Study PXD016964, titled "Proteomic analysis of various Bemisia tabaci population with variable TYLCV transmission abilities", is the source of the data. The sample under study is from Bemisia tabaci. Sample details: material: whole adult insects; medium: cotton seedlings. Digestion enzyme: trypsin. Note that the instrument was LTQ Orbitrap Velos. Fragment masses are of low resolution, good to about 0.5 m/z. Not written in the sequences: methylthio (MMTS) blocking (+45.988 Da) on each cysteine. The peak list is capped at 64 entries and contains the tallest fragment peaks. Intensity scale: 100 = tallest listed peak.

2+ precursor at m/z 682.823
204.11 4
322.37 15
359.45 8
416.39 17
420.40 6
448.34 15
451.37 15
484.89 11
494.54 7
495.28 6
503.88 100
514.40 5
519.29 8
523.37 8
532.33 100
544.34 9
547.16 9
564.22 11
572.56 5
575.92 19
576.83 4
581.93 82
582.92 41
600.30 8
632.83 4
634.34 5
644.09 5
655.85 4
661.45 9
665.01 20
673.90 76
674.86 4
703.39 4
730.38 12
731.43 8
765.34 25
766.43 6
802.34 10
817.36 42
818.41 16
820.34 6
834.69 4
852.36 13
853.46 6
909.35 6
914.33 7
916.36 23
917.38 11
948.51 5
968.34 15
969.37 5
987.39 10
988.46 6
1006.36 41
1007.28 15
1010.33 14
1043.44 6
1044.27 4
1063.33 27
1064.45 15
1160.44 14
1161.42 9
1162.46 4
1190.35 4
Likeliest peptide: SDVGPGSSNLEFR (high)
Matched intensity: 57%
Protein match: Plectin/eS10 N-terminal domain-containing protein (BEMITA_LOCUS1296, A0A9N9ZXQ0)
Protein positions: 154-166
Order not fixed by the main ion series: S1-D2, S8-N9
Ion assignments:
204.11 4 none
322.37 15 y2+
359.45 8 none
416.39 17 none
420.40 6 none
448.34 15 none
451.37 15 y3+
484.89 11 none
494.54 7 none
495.28 6 none
503.88 100 y9++
514.40 5 none
519.29 8 none
523.37 8 none
532.33 100 y10++
544.34 9 none
547.16 9 y4-NH3+
564.22 11 y4+
572.56 5 none
575.92 19 none
576.83 4 none
581.93 82 y11++
582.92 41 none
600.30 8 b7+
632.83 4 none
634.34 5 none
644.09 5 none
655.85 4 none
661.45 9 none
665.01 20 none
673.90 76 prec-H2O++
674.86 4 none
703.39 4 none
730.38 12 none
731.43 8 none
765.34 25 y6+
766.43 6 y6+ 13C
802.34 10 none
817.36 42 none
818.41 16 none
820.34 6 none
834.69 4 none
852.36 13 y7+
853.46 6 y7+ 13C
909.35 6 y8+
914.33 7 b10+
916.36 23 none
917.38 11 none
948.51 5 none
968.34 15 none
969.37 5 none
987.39 10 none
988.46 6 none
1006.36 41 y9+
1007.28 15 y9+ 13C
1010.33 14 none
1043.44 6 b11+
1044.27 4 b11+ 13C
1063.33 27 y10+
1064.45 15 y10+ 13C
1160.44 14 none
1161.42 9 none
1162.46 4 none
1190.35 4 b12+